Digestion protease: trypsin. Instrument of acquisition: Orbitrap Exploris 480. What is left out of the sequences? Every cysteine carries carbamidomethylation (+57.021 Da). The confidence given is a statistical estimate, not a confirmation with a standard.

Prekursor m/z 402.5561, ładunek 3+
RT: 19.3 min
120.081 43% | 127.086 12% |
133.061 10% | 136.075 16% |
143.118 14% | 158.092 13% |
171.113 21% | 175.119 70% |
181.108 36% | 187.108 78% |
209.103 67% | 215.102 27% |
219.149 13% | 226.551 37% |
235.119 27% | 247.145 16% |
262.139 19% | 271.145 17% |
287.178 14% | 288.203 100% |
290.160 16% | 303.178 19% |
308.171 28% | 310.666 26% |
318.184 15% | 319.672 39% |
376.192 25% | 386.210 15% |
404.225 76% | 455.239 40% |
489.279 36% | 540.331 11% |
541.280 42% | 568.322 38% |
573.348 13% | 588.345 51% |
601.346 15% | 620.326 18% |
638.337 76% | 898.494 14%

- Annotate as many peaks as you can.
  y1 at 175.119; y3 at 303.178; y4 at 404.225; y5 at 541.280; y5²⁺ at 271.145; y6 at 638.337; y6²⁺ at 319.672; y8 at 898.494; b2 at 209.103; b3 at 308.171; b4 at 455.239; b5 at 568.322; y1-NH3 at 158.092; y4-H2O at 386.210; y5-H2O²⁺ at 262.139; y6-H2O at 620.326; y6-H2O²⁺ at 310.666; b3-H2O at 290.160; a2 at 181.108; a5 at 540.331; internal-AV-CO at 143.118; internal-AV at 171.113; internal-VF-CO at 219.149; internal-PH at 235.119; internal-VF at 247.145; internal-AVF at 318.184; Imm-F at 120.081

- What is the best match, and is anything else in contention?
  1. HAVFLPHTAGR: high

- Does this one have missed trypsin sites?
  Zero missed sites.

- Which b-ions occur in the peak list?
  b2, b3, b4 and b5.

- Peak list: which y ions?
  y1, y3, y4, y5, y6 and y8.